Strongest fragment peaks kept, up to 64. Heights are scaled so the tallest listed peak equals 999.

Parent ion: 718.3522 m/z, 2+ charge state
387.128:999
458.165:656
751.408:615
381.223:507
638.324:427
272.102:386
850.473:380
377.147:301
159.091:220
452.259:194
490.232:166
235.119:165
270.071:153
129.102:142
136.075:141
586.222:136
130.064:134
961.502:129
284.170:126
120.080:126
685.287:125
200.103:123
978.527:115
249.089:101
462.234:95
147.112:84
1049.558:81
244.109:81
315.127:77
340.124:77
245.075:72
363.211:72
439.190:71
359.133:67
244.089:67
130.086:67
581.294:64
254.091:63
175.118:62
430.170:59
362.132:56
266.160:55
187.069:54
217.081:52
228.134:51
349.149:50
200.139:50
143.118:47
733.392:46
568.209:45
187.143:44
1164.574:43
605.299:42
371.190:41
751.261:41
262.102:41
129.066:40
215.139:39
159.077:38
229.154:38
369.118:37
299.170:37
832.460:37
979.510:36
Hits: {"[Formyl]-GWDAQVLGEAPHK": "strong, 90%"}
PTMs: formylation on the N-terminus
Error: +0.5 ppm
Intensity explained: 76%
Backbone bonds with an ion: 11 of 12
Assignments: 147.11 -> y1; 284.17 -> y2; 381.22 -> y3; 452.26 -> y4; 581.29 -> y5; 638.32 -> y6; 751.41 -> y7; 850.47 -> y8; 978.53 -> y9; 1049.56 -> y10; 1164.57 -> y11; 272.10 -> b2; 387.13 -> b3; 458.17 -> b4; 586.22 -> b5; 685.29 -> b6; 129.10 -> y1-18; 130.09 -> y1-17; 266.16 -> y2-18; 363.21 -> y3-18; 733.39 -> y7-18; 832.46 -> y8-18; 961.50 -> y9-17; 254.09 -> b2-18; 369.12 -> b3-18; 568.21 -> b5-18; 244.11 -> a2; 359.13 -> a3; 430.17 -> a4; 159.08 -> internal DA-28; 187.07 -> internal DA; 200.10 -> internal AQ; 200.14 -> internal QV-28; 228.13 -> internal QV; 235.12 -> internal PH; 299.17 -> internal AQV; 315.13 -> internal DAQ; 371.19 -> internal LGEA; 159.09 -> Imm-W

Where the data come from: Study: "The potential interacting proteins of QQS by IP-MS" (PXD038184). The biological material was derived from Arabidopsis thaliana. Recorded for this sample: material: anthers; time: flower stage 12-15; extract: immunoprecipitate. Protein cleavage by trypsin. Setup: LTQ, HCD.